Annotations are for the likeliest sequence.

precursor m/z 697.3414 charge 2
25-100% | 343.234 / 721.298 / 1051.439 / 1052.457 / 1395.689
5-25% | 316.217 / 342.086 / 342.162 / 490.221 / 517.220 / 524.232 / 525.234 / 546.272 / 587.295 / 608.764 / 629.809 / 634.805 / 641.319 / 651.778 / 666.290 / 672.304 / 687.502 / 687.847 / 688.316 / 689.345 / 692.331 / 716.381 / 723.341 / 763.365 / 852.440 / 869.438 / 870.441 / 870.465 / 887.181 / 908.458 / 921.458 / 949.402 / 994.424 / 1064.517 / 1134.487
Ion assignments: 343.234 = y3, 517.220 = b9-H2O++, 525.234 = b5, 672.304 = b6, 688.316 = precursor-H2O++, 869.438 = y7, 1051.439 = b9
Call: [Carbamidomethyl]-SGSVHFYTDPVK [25%]; alternatively SGSVH[Carbamidomethyl]FYTDPVK [10%]
The site of the modification is ambiguous.
Observed mass: 1392.668 Da

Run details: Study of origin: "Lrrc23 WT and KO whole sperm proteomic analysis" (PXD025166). Taxonomy: Mus musculus. The sample: material: sperm; genotype: wild type; extract: urea lysate, trypsin digest. The digesting enzyme was trypsin. Spectrometer: timsTOF Pro.